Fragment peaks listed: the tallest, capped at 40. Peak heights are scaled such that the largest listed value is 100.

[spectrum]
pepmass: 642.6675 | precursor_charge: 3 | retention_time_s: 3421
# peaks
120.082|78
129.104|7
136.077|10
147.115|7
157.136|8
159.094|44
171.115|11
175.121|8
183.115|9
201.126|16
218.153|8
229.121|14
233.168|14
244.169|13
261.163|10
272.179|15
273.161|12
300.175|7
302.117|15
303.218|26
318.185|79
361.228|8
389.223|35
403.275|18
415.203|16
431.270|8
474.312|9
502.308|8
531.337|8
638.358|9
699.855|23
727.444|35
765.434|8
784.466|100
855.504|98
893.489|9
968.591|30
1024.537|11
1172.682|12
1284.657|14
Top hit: IDWINPYMQAYLDKR
Estimated probability: 99%
Chemical formula: C89H132N22O24S
Mass error: +15.6 ppm
Share of listed intensity explained: 24%
Cleavages seen: 10 of 14
Order taken from the database: I1-D2, P6-Y7, A10-Y11, L12-D13
Ion assignments:
y_1 175.121
y_2 303.218
y_4 531.337
y_6 765.434
y_7 893.489
y_8 1024.537
y_10 1284.657
y_11^2+ 699.855
b_2 229.121
b_3 415.203
a_2 201.126
imm(Y) 136.077
imm(W) 159.094
Probable second peptide in the scan: IGFLAGPAELVAK (2+, m/z 643.39): y_1 147.115, b_2 171.115, y_2 218.153, b_3 318.185, b_4 431.270, b_5 502.308, y_7 727.444, y_8 784.466, y_9 855.504, y_10 968.591, y_12 1172.682

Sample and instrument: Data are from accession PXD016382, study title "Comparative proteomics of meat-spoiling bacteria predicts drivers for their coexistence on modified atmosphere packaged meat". Sample conditions: material: bacterial cells; medium: meat simulation medium; time: exponential growth phase. For digestion, trypsin was used. The peptide ions were fragmented by HCD; the mass spectrometer was Q Exactive HF-X.